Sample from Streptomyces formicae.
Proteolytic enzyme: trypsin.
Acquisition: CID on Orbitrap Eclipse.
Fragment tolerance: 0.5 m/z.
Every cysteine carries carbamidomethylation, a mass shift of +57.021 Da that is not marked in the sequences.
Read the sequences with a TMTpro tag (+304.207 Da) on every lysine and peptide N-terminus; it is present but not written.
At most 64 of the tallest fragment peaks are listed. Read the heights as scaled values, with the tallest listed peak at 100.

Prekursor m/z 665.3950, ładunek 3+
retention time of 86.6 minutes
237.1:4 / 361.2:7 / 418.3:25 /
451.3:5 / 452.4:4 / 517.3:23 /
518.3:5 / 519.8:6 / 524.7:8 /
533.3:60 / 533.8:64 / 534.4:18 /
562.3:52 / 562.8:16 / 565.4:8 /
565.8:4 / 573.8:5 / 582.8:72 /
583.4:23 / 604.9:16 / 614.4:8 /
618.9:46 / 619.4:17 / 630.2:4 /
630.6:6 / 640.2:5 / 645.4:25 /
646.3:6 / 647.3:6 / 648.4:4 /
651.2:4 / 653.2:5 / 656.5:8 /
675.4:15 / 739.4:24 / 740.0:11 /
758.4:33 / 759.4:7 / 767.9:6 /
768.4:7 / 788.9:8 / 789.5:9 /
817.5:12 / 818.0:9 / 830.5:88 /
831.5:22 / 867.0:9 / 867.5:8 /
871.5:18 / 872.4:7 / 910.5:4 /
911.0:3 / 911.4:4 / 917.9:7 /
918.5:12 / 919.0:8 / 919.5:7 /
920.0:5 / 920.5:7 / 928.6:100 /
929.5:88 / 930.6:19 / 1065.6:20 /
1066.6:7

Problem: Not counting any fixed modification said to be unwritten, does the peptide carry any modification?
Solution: No modification to report.

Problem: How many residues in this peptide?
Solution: 16 residues long.

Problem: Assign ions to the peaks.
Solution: {"y9": 928.6, "b5": 830.5, "y11++": 582.8, "y10++": 533.3, "b8++": 562.3, "b9++": 618.9, "y7": 758.4, "b1": 418.3, "y6": 645.4, "b11++": 739.4, "y5": 517.3, "b5 iso1": 831.5, "y10": 1065.6, "y8": 871.5, "b10++": 675.4, "b13++": 817.5, "b14++": 867.0, "b3": 614.4, "y15++": 788.9, "y8 iso1": 872.4, "y7 iso1": 759.4, "y3": 361.2, "y6 iso1": 646.3, "b12++": 767.9, "y5 iso1": 518.3}

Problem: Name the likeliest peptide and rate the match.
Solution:
#1 LPVTDVHGLLQGVVSR | firm, 99%